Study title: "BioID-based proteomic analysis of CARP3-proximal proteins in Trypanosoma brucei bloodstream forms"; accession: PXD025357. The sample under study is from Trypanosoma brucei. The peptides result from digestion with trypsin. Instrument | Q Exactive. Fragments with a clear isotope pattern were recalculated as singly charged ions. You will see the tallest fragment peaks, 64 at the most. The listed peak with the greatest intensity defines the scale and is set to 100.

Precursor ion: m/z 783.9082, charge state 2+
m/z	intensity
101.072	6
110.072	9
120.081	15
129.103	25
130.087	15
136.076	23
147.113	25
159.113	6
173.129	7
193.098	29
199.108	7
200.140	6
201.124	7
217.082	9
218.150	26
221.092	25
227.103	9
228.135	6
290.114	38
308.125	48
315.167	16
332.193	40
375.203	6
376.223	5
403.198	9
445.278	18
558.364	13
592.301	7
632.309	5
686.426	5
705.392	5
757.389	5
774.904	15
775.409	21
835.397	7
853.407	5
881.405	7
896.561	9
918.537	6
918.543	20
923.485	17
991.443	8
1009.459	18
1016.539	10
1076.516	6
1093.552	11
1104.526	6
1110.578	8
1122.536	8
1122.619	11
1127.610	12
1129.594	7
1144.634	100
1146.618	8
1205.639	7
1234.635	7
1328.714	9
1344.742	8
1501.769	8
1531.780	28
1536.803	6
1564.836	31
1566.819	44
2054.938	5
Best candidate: GYSLPEPIQLLNAK + an aluminium ion in place of three protons (+23.958 Da) (site open) (90%)
From protein: Bifunctional ligase/repressor BirA (birA, P06709); Position in protein: 57-70; Protein's organism: Escherichia coli; Neutral mass: 1565.802 Da
Matched peaks:
101.072	6	Q immonium
110.072	9	none
120.081	15	none
129.103	25	y1-H2O
130.087	15	y1-NH3
136.076	23	Y immonium
147.113	25	y1
159.113	6	none
173.129	7	none
193.098	29	a2
199.108	7	none
200.140	6	y2-H2O
201.124	7	y2-NH3
217.082	9	none
218.150	26	y2
221.092	25	b2
227.103	9	none
228.135	6	int LN
290.114	38	b3-H2O
308.125	48	b3
315.167	16	y3-NH3
332.193	40	y3
375.203	6	none
376.223	5	none
403.198	9	b4-H2O
445.278	18	y4
558.364	13	y5
592.301	7	none
632.309	5	none
686.426	5	y6
705.392	5	none
757.389	5	none
774.904	15	prec-H2O++
775.409	21	prec-H2O++ M+1
835.397	7	none
853.407	5	a8
881.405	7	b8
896.561	9	y8
918.537	6	none
918.543	20	none
923.485	17	none
991.443	8	b9-H2O
1009.459	18	b9
1016.539	10	none
1076.516	6	none
1093.552	11	none
1104.526	6	b10-H2O
1110.578	8	none
1122.536	8	b10
1122.619	11	none
1127.610	12	none
1129.594	7	y10-NH3
1144.634	100	none
1146.618	8	y10
1205.639	7	none
1234.635	7	none
1328.714	9	y12-H2O
1344.742	8	none
1501.769	8	none
1531.780	28	none
1536.803	6	none
1564.836	31	none
1566.819	44	prec
2054.938	5	none